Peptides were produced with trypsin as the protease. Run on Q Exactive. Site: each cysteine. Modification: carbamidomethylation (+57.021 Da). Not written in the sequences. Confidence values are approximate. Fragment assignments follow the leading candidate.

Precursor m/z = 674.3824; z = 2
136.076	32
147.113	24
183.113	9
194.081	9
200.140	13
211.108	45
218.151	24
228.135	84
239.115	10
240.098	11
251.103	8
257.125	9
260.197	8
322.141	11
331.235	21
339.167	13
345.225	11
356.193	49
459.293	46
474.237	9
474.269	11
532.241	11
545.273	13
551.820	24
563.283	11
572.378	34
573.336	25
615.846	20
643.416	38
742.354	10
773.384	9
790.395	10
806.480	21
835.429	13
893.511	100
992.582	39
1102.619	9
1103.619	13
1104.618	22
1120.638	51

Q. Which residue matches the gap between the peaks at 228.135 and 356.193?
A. The residue matching the gap of 128.058 is glutamine (Q), residue mass 128.059.

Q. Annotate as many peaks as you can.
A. Y immonium 136.076, y1 147.113, a2 200.140, b2-NH3 211.108, y2 218.151, b2 228.135, int SY 251.103, int QQ 257.125, int SYA 322.141, y3 331.235, b3-NH3 339.167, b3 356.193, y5 459.293, y11-H2O^2 551.820, y6 572.378, y12-H2O^2 615.846, y7 643.416, y8 806.480, y9 893.511, y10 992.582, y11-H2O 1102.619, y11-NH3 1103.619, y11 1120.638

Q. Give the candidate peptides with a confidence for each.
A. VQQVSYAIGALAK
Confidence: 99%

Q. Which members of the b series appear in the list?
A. b2 and b3.

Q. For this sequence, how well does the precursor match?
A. Theory gives m/z 674.3852; the error is then -4.1 ppm.

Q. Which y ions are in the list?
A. y1, y2, y3, y5, y6, y7, y8, y9, y10 and y11.

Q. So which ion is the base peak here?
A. The annotation at m/z 893.511 is y9, which stands for the last 9 residues (SYAIGALAK), charge 1+.